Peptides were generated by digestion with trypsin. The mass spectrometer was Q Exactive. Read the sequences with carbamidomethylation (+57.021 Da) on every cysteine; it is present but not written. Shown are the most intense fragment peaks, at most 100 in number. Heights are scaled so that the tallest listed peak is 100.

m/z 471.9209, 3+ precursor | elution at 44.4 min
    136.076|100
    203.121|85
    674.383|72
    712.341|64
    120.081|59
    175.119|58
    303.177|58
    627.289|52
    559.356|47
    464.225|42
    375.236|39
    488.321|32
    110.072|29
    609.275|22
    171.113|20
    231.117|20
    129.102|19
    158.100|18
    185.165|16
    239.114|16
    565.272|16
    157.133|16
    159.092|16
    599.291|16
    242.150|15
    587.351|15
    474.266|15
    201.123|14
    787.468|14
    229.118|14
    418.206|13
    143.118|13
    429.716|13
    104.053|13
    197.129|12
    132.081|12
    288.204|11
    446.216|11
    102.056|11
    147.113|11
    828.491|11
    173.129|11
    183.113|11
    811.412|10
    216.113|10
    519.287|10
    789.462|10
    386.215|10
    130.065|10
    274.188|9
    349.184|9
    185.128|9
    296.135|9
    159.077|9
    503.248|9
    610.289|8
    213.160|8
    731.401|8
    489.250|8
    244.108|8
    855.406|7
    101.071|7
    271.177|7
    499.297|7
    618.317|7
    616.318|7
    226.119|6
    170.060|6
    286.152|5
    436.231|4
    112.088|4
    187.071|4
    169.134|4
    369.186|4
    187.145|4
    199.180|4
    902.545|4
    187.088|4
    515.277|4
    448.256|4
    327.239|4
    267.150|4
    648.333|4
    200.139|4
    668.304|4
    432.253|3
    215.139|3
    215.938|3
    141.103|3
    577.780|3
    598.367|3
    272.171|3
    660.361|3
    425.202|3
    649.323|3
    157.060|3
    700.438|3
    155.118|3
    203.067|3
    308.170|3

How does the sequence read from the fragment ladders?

Precursor m/z 471.9209, charge 3+, neutral mass 1412.741 Da.

y series, read from the C-terminus, beginning at water plus a proton (19.018):
y1 175.119: +156.101 = R
y2 288.204: +113.085 = L/I
y3 375.236: +87.032 = S
y4 488.321: +113.085 = L/I
y5 559.356: +71.035 = A
y6 674.383: +115.027 = D
y7 787.468: +113.085 = L/I
Between the last y ion and the whole peptide (MH+): 626.28 = a stretch that the mass alone does not identify

Stepping through the b ions from the N-terminus, beginning from a proton (1.007):
b2 239.114: +238.107 = possibly H + T (order not shown)
b3 296.135: +57.021 = G
b5 464.225: +168.090 = possibly A + P (order not shown)
b6 627.289: +163.064 = Y
b8 855.406: +228.117 = possibly D + L/I, or E + V (order not shown)

From these steps alone: (238.107 Da)G(168.090 Da)YLDALSLR. Each L may be isoleucine.

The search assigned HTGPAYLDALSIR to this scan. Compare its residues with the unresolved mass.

238.107 Da is HT, whose residues add up to 238.107.
168.090 Da is PA, whose residues add up to 168.090.
Its calculated mass is 1412.741 Da, and the precursor gives 1412.741.

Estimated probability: 0.99
Peak identities: 175.119: y1 | 288.204: y2 | 375.236: y3 | 488.321: y4 | 559.356: y5 | 674.383: y6 | 787.468: y7 | 239.114: b2 | 296.135: b3 | 464.225: b5 | 627.289: b6 | 855.406: b8 | 271.177: y2-NH3 | 446.216: b5-H2O | 609.275: b6-H2O | 436.231: a5 | 599.291: a6 | 226.119: GPA internal | 110.072: imm. H | 112.088: imm. R-NH3 | 136.076: imm. Y
Looks chimeric with: LGALLAEVR, 2+, precursor 471.29. Ions: 171.113: b2 | 242.150: b3 | 274.188: y2 | 474.266: y4 | 587.351: y5 | 700.438: y6 | 828.491: y8